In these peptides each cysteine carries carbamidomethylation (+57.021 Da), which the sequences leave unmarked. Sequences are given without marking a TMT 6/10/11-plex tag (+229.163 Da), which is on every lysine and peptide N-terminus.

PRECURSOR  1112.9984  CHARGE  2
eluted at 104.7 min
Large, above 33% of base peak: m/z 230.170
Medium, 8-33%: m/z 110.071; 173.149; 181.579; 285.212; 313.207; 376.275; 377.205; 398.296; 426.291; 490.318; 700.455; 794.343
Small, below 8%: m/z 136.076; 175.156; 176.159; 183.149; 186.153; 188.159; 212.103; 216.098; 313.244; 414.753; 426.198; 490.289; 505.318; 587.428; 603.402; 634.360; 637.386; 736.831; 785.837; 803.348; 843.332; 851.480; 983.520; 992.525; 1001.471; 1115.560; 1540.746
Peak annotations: 376.275 (y1 +K), 505.318 (y2 +E), 634.360 (y3 +E), 377.205 (b1 +M[Oxidation]), 490.289 (b2 +L), 426.291 (b2-CH4SO), 637.386 (b4-CH4SO), 851.480 (b6-CH4SO), 230.170 (tag ion)
Sequences that fit: {"M[Oxidation]LPNVDIS[Phospho]S[Phospho]NDEEK": "90%"}
Mods: oxidation on M1, phosphorylation on S8 and phosphorylation on S9; Formula: C81[13C]8H149N19[15N]2O38P2S; Calculated monoisotopic mass: 2223.9777 Da; Matched intensity: 44%; From protein: AP2 domain transcription factor AP2-O, putative (PF3D7_1143100, Q8IHT5); Protein's organism: Plasmodium falciparum; Order taken from the database: P3-D11

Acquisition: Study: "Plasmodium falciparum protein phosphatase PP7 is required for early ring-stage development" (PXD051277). The sample was prepared from Plasmodium falciparum 3D7. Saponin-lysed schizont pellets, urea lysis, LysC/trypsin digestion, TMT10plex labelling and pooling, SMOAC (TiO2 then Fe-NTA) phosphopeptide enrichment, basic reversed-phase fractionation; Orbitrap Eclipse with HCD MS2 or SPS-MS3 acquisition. Sample conditions: strain: 3D7 DiCre PP7-HA:loxP; material: schizonts (saponin-lysed parasite pellet); medium: RPMI 1640 with Albumax II in human erythrocytes; extract: SMOAC phosphopeptide enrichment, basic reversed-phase fractionation; tmt channels: vehicle (DMSO) vs rapamycin-induced PP7 disruption, 5 each; fraction: fraction 4. Proteolysis was carried out with trypsin. Instrument = Orbitrap Eclipse; fragmentation = HCD.